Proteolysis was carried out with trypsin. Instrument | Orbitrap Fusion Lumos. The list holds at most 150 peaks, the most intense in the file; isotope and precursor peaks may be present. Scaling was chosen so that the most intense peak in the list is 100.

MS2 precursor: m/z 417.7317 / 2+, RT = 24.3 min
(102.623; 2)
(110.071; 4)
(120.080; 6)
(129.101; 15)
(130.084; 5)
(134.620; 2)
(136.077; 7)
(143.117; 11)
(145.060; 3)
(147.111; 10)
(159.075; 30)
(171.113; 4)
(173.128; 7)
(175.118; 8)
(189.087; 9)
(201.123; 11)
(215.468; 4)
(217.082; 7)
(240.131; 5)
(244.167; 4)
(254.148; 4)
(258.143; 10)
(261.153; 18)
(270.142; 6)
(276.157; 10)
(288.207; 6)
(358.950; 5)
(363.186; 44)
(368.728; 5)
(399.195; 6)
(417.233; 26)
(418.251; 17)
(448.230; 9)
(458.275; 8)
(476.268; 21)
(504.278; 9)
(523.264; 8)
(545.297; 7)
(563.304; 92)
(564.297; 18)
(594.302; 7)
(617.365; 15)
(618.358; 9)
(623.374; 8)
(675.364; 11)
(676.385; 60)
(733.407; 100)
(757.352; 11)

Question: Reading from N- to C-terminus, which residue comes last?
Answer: Lysine (K)

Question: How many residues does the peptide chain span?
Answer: Residue count: 8.

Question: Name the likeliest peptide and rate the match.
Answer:
- TGLSLSEK (secure, 99%)

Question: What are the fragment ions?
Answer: y(1)-H2O (129.10) | y(1)-NH3 (130.08) | int(GL-CO) (143.12) | y(1) (147.11) | b(2) (159.08) | int(GL) (171.11) | int(LS-CO) (173.13) | int(SE-CO) (189.09) | int(LS) (201.12) | int(SE) (217.08) | a(3) (244.17) | b(3)-H2O (254.15) | y(2)-H2O (258.14) | y(2) (276.16) | y(3) (363.19) | y(4) (476.27) | y(5)-H2O (545.30) | y(5) (563.30) | y(6) (676.39) | y(7) (733.41)

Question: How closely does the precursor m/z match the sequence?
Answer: The m/z calculates to 417.7320, so the error is -0.7 ppm.

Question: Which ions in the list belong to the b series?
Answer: b2.

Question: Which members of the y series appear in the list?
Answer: y1, y2, y3, y4, y5, y6 and y7.

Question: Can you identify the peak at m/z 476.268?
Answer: Assignment for m/z 476.268: y(4), i.e. the last 4 residues (LSEK), charge 1+.